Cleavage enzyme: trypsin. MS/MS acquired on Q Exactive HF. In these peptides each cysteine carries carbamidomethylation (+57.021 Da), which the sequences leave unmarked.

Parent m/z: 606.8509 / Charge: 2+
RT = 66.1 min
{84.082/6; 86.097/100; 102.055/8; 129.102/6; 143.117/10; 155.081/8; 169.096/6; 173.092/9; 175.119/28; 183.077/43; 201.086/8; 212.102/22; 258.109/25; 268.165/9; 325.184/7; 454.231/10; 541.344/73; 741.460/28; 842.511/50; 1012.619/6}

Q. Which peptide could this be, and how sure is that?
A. EAGLTSIPAVVR (high)

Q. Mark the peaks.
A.
- 86.097: L/I immonium
- 102.055: a_1
- 169.096: int(PA)
- 173.092: a_2
- 175.119: y_1
- 183.077: b_2-H2O
- 201.086: b_2
- 258.109: b_3
- 268.165: int(PAV)
- 454.231: b_5-H2O
- 541.344: y_5
- 741.460: y_7
- 842.511: y_8
- 1012.619: y_10

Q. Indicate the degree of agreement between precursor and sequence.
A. That is an error of -0.1 ppm, since the calculated m/z is 606.8510.

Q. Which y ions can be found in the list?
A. y1, y5, y7, y8 and y10.

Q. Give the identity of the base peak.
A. The ion L/I immonium gives the peak at m/z 86.097; it corresponds to the immonium ion of leucine or isoleucine.

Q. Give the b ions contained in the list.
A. b2 and b3.